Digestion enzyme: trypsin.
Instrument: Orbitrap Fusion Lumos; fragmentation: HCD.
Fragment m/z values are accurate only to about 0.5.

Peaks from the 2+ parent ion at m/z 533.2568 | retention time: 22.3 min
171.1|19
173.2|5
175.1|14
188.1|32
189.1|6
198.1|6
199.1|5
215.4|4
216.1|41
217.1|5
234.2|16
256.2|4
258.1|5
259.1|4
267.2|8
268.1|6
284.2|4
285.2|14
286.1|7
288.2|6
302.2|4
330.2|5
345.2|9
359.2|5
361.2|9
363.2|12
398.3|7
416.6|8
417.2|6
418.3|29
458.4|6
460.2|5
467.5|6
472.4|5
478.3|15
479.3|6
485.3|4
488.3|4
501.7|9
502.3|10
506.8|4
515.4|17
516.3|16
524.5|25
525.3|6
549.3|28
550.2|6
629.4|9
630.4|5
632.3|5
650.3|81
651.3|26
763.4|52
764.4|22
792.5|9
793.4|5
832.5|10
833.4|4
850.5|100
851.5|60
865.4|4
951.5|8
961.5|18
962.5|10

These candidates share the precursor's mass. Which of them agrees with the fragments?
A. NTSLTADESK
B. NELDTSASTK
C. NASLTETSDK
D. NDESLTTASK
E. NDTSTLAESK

The answer is A. Matched b and y ions stand at 11 for A, 2 for B, 2 for C, 5 for D and 6 for E.

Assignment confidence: 0.99
Identified fragments: 234.2 -> y2 +SK | 363.2 -> y3 +E | 478.3 -> y4 +D | 549.3 -> y5 +A | 650.3 -> y6 +T | 763.4 -> y7 +L | 850.5 -> y8 +S | 951.5 -> y9 +T | 216.1 -> b2 +NT | 345.2 -> y3-H2O | 460.2 -> y4-H2O | 632.3 -> y6-H2O | 198.1 -> b2-H2O | 285.2 -> b3-H2O | 398.3 -> b4-H2O | 188.1 -> a2 | 832.5 -> b8 or y8-H2O | 524.5 -> p-H2O++ | 479.3 -> y4 isotope | 550.2 -> y5 isotope | 651.3 -> y6 isotope | 764.4 -> y7 isotope | 851.5 -> y8 isotope